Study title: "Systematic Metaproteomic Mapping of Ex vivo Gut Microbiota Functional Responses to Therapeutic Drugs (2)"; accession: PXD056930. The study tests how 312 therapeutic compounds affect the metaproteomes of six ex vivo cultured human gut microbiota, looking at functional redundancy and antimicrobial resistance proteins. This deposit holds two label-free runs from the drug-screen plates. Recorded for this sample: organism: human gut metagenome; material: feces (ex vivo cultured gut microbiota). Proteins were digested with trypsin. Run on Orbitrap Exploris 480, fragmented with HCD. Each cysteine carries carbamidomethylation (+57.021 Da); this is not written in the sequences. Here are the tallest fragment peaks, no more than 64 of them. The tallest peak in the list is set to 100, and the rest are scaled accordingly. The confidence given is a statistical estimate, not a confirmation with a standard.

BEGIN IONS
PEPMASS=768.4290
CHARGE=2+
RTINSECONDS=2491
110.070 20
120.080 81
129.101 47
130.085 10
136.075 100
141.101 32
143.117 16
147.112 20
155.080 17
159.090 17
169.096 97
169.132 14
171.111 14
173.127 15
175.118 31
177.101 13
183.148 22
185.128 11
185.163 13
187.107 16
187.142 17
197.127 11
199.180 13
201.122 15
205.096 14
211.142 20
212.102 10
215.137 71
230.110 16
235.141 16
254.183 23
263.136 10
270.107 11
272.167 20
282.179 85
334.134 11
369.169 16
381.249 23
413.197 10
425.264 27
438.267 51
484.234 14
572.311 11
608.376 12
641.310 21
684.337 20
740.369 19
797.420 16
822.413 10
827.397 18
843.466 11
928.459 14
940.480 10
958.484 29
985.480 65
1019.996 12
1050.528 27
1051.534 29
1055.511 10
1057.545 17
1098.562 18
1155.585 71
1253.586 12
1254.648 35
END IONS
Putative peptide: IPVAGLGMHMLPATK
Est. probability: 70%
Lower-ranked matches: IPAVGLGMHMLPATK 25%
Precursor neutral mass: 1534.843 Da
Matched peaks for the leading candidate:
110.070 Imm-H
129.101 y1-H2O
130.085 y1-NH3
147.112 y1
183.148 a2
211.142 b2
282.179 int(LPA)
381.249 b4
438.267 b5
484.234 y9-H2O^2
608.376 b7
797.420 y7
928.459 y8
985.480 y9
1098.562 y10
1155.585 y11